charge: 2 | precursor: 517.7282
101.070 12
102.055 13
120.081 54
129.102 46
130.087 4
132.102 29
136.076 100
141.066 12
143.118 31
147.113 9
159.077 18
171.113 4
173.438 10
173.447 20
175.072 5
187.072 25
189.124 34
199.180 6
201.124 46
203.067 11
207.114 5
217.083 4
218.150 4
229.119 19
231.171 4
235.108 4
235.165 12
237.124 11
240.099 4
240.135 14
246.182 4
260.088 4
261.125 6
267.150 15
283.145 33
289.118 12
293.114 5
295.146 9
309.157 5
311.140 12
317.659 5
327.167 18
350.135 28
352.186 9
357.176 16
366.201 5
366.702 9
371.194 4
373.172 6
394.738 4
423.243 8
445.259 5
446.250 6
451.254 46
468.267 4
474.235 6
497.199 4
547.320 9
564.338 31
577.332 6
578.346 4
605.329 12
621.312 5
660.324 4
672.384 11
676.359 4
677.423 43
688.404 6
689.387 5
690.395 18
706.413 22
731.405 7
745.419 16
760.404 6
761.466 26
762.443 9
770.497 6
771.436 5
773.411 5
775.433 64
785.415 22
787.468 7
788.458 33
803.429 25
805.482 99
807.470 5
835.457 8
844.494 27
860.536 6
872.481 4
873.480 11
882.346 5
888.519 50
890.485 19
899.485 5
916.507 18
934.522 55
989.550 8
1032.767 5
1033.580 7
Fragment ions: {"136.08": "imm(Y)", "120.08": "imm(F)", "189.12": "y2", "132.10": "y1", "350.14": "b3", "187.07": "b2", "159.08": "a2", "102.06": "imm(E)", "373.17": "y4-18", "497.20": "b4", "171.11": "y2-18"}
Best match: GEYFFSDGI
Confidence in the match: very high
Modifications: none
Elemental formula: C49H63N9O16
Explained intensity: 20%
Cleavages seen: 5 of 8
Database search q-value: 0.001
Protein: Inosine-5'-monophosphate dehydrogenase 2 (IMPDH2, P12268)
Protein positions: 398-406
Observed mass: 1033.442 Da
Order not fixed by the main ion series: G1-E2, F5-D7

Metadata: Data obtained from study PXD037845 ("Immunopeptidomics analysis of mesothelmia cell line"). Biological source: Homo sapiens. Digestion protocol: none (no protease). Spectrometer: Orbitrap Fusion.